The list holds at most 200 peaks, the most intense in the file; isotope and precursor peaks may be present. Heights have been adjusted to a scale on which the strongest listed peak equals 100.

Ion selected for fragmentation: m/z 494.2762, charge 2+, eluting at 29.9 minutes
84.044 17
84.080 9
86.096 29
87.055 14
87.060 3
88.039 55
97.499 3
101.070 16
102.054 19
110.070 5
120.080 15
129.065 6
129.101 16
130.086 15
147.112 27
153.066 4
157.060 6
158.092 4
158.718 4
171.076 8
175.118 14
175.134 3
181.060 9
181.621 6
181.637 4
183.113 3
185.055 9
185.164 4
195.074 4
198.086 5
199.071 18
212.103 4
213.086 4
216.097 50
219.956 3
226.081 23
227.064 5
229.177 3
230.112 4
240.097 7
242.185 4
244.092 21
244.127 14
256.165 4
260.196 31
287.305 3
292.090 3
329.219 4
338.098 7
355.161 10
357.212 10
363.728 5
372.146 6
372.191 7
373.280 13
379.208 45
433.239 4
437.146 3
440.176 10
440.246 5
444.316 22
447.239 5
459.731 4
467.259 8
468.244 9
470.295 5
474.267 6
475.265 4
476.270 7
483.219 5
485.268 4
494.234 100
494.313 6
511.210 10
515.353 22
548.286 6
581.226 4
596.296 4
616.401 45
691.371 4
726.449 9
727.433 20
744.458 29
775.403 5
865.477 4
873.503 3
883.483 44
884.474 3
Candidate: NEQTAAILK
Conf.: high
Close rivals: none
Modified residues: none
Formula: C42H74N12O15
Calculated monoisotopic mass: 986.5397 Da
Precursor error: -1.8 ppm
Share of listed intensity explained: 48%
Measured neutral mass: 986.538 Da
Order not shown by the fragments: none
Labelled peaks: a2 216.097 | y6 616.401 | y2 260.196 | imm. L/I 86.096 | y7 744.458 | y1 147.112 | b2-H2O 226.081 | y4 444.316 | y5 515.353 | b2 244.092 | y7-NH3 727.433 | imm. E 102.054 | imm. E-H2O 84.044 | y1-H2O 129.101 | imm. Q 101.070 | y1-NH3 130.086 | int(TAA) 244.127 | a1 87.055 | y3 373.280 | int(TAAI) 357.212 | y7-H2O 726.449 | imm. K-NH3 84.080 | b3 372.146 | y7-H2O^2+ 363.728 | b2-NH3 227.064 | parent-H2O^2+ 485.268 | y2-H2O 242.185 | int(QT) 230.112 | int(QT-H2O) 212.103 | int(AAI) 256.165 | y8 873.503

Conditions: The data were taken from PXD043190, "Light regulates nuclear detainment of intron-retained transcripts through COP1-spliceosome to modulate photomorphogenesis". Organism(s): Arabidopsis thaliana. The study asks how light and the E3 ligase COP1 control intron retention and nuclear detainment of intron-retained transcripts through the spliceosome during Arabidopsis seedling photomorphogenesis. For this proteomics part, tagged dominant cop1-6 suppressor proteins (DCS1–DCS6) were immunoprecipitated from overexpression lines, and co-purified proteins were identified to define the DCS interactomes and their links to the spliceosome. Conditions of this sample: genotype: DCS3 overexpression (HA tag); treatment: immunoprecipitation bait DCS3 (HA tag). Protease: trypsin. Mass spectrometer Orbitrap Fusion, fragmentation HCD.